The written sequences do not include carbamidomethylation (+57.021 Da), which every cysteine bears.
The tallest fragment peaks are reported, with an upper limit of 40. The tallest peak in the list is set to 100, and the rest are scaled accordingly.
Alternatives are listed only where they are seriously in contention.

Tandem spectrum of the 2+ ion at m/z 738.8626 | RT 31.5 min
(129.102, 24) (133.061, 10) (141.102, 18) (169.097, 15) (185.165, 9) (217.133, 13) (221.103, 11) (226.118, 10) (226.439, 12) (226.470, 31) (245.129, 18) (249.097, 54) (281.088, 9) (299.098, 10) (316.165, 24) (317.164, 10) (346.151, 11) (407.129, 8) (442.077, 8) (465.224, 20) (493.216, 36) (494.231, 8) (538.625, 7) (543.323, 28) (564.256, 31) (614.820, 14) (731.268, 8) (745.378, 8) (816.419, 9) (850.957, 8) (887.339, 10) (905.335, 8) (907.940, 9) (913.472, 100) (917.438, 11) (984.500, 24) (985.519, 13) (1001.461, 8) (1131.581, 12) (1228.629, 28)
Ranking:
1. (pyro)-QHPFAPASDTPGLR (confidence 99%)
Monoisotopic mass: 1475.7157 Da
Error: -3.4 ppm
Explained intensity: 67%
Backbone bonds with an ion: 7 of 13
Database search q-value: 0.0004
Peaks accounted for: AP-28 internal 141.102 | AP internal 169.097 | PF-28 internal 217.133 | a_2 221.103 | PF internal 245.129 | b_2 249.097 | PFA internal 316.165 | b_3 346.151 | a_4 465.224 | b_4 493.216 | y_5 543.323 | b_5 564.256 | y_12^2 614.820 | y_7 745.378 | y_8 816.419 | y_9 913.472 | y_10 984.500 | y_11 1131.581 | y_12 1228.629

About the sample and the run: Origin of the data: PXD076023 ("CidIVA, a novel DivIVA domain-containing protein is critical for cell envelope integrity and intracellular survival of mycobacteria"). The protease used was trypsin. Data were collected with HCD fragmentation on orbitrap.